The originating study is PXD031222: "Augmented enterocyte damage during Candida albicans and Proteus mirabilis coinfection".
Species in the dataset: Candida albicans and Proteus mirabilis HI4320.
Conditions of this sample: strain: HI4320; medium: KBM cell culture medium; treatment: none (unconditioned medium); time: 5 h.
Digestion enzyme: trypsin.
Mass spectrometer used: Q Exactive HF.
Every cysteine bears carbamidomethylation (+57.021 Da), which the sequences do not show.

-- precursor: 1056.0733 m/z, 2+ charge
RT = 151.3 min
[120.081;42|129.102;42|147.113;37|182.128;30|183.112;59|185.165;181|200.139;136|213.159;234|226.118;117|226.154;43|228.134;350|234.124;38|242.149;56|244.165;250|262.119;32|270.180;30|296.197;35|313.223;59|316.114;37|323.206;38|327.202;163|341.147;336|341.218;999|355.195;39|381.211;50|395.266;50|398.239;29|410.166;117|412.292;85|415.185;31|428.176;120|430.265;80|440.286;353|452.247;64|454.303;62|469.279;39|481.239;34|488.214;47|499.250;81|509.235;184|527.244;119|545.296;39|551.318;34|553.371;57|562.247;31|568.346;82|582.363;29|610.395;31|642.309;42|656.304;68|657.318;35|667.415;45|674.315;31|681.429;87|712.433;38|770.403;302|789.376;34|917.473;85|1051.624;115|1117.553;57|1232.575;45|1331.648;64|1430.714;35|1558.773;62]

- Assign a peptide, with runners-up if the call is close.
    IVQVIGAVVDAEFPQDSVPK, confident, 99%

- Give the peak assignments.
  120.081 (imm(F)); 129.102 (y1-H2O); 147.113 (y1); 185.165 (a2); 200.139 (int. VQ-CO); 213.159 (b2); 226.118 (int. PQ); 226.154 (y2-H2O); 228.134 (int. VQ); 242.149 (int. IGA); 244.165 (y2); 270.180 (int. VIG); 313.223 (a3); 316.114 (int. DAE); 323.206 (b3-H2O); 327.202 (int. VQV); 341.147 (int. PQD); 341.218 (b3); 398.239 (int. QVIG); 412.292 (a4); 415.185 (int. VDAE); 428.176 (int. PQDS); 430.265 (y4); 440.286 (b4); 488.214 (int. FPQD); 527.244 (int. PQDSV); 545.296 (y5); 553.371 (b5); 610.395 (b6); 657.318 (y12-H2O^2); 681.429 (b7); 770.403 (y7); 917.473 (y8); 1117.553 (y10); 1232.575 (y11); 1331.648 (y12); 1430.714 (y13); 1558.773 (y15)

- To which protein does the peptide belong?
  ATP synthase subunit beta (atpD, B4F0E7, Proteus mirabilis), residues 6 to 25.

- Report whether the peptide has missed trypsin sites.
  Missed cleavages: none.

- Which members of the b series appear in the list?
  b2, b3, b4, b5, b6 and b7.